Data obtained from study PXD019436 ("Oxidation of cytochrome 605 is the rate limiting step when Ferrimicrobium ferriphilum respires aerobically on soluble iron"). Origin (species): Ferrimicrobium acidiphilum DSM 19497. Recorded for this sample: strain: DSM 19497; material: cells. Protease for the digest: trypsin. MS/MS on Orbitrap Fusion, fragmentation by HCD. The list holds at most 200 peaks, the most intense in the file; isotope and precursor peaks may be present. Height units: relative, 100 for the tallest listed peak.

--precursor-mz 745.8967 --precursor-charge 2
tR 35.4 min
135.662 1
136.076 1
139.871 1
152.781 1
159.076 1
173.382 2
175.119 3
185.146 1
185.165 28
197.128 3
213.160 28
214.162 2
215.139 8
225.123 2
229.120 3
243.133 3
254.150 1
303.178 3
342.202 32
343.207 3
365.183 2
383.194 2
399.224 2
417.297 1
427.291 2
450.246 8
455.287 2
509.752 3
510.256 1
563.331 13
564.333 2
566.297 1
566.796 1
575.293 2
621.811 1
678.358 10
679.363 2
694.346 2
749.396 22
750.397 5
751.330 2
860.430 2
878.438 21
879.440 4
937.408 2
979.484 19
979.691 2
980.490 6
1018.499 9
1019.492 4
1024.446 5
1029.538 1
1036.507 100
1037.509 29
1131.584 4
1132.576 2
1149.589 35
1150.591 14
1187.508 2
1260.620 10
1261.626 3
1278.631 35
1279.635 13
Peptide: LVEIGTEADIFQR (0.99)
Molecular formula: C66H107N17O22; Calculated monoisotopic mass: 1489.7777 Da; Precursor mass error: +0.8 ppm; Matched intensity: 93%; Cleavages seen: 11 of 12; Protein match: Glutathione import ATP-binding protein GsiA (gsiA2, A0A0D8FYC1); Precursor neutral mass: 1489.779 Da; Order not shown by the fragments: L1-V2
Fragment ions: 1036.507 y9, 1149.589 y10, 1278.631 y11, 342.202 b3, 1037.509 y9 isotope, 185.165 a2, 213.160 b2, 749.396 y6, 878.438 y7, 979.484 y8, 1150.591 y10 isotope, 563.331 y4, 1279.635 y11 isotope, 678.358 y5, 1260.620 y11-H2O, 1018.499 y9-H2O, 450.246 y3, 215.139 EI-CO internal, 980.490 y8 isotope, 750.397 y6 isotope, 879.440 y7 isotope, 1131.584 y10-H2O, 1261.626 y11-H2O isotope, 509.752 y9-H2O²⁺, 343.207 b3 isotope, 303.178 y2, 175.119 y1, 243.133 EI internal, 229.120 VE internal, 427.291 a4, 455.287 b4, 564.333 y4 isotope, 225.123 EI-H2O internal, 399.224 VEIG internal, 679.363 y5 isotope, 860.430 y7-H2O, 214.162 b2 isotope, 575.293 y10²⁺, 566.297 y10-H2O²⁺, 566.796 y10-H2O²⁺ isotope, 510.256 y9-H2O²⁺ isotope, 159.076 GT internal